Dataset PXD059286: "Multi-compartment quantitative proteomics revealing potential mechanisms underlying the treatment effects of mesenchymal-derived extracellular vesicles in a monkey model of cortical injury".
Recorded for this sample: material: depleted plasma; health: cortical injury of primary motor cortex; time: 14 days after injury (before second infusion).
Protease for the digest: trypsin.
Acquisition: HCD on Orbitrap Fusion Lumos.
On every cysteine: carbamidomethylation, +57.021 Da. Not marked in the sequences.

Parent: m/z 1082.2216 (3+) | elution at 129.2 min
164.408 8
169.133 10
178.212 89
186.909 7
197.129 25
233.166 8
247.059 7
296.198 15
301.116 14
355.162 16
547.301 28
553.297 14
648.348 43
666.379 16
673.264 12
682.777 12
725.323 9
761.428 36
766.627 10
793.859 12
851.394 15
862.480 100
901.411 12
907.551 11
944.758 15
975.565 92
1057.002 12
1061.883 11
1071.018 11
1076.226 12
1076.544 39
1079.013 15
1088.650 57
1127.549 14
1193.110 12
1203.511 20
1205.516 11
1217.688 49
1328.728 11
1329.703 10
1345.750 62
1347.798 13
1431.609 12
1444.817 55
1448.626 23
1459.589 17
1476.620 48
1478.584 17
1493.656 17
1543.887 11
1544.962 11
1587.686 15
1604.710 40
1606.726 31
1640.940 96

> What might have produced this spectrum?
QGDVECQRTECIKPVVQEILTITPFQR
How sure: 0.99
Not ruled out: none close

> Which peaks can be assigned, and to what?
| m/z | ion |
|---|---|
| 169.133 | internal-PV-CO |
| 197.129 | internal-PV |
| 296.198 | internal-PVV |
| 301.116 | b3 |
| 547.301 | y4 |
| 553.297 | internal-PVVQE |
| 648.348 | y5 |
| 666.379 | internal-PVVQEI |
| 673.264 | b11-H2O(2+) |
| 761.428 | y6 |
| 793.859 | b13-H2O(2+) |
| 851.394 | b14(2+) |
| 862.480 | y7 |
| 975.565 | y8 |
| 1076.226 | prec-H2O(3+) |
| 1076.544 | prec-NH3(3+) |
| 1079.013 | b18(2+) |
| 1088.650 | y9 |
| 1203.511 | b10 |
| 1217.688 | y10 |
| 1328.728 | y11-NH3 |
| 1345.750 | y11 |
| 1444.817 | y12 |
| 1448.626 | a12 |
| 1459.589 | b12-NH3 |
| 1476.620 | b12 |
| 1543.887 | y13 |
| 1587.686 | b13-NH3 |
| 1604.710 | b13 |
| 1640.940 | y14 |

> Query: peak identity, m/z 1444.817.
It is y12 at m/z 1444.817: the last 12 residues (VQEILTITPFQR), charge 1+.